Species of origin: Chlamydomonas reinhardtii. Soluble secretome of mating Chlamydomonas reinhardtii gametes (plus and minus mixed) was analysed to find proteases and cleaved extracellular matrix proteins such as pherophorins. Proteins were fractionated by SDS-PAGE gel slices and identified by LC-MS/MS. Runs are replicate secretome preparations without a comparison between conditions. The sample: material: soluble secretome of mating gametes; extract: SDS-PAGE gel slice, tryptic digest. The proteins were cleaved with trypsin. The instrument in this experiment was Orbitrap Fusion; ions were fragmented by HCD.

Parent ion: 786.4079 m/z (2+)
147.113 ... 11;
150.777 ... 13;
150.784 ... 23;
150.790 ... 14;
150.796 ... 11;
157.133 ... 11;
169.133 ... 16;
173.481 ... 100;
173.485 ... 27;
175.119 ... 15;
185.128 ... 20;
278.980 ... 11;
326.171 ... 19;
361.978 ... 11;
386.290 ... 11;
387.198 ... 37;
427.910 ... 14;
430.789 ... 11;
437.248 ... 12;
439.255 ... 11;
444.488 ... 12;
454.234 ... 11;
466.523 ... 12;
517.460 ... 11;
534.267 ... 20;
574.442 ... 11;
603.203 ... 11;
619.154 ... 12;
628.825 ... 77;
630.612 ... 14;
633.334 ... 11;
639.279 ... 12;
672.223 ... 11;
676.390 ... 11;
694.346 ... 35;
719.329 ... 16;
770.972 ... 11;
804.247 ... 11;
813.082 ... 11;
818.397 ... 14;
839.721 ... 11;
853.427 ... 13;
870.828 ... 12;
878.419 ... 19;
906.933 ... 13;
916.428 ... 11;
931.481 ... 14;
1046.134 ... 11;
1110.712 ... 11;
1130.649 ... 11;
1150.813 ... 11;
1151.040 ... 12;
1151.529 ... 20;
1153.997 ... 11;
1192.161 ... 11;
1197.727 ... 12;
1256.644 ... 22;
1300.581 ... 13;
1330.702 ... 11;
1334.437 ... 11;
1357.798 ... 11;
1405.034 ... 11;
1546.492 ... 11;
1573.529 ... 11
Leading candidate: LAMPVEIVQFC(+57.02)HK (99%)
Matched intensity: 24%
Bond coverage: 6 of 12
Source protein: ribose-5-phosphate isomerase (CHLRE_03g187450v5, A8IRQ1)
Residues: 165-177
Taxon: Chlamydomonas reinhardtii
Fragment assignments:
ion	m/z
y10++	628.83
y11++	694.35
y10	1256.64
b2	185.13
int PVE	326.17
y5	719.33
y7	931.48
y6	818.40
a2	157.13
y1	147.11
int PVEI	439.26
Probable co-eluting peptide: GSNYC(+57.02)LMNVFPDR/2 at m/z 786.85, with y1 175.12, y3 387.20, y4 534.27, y5 633.33, y7 878.42, y9 1151.53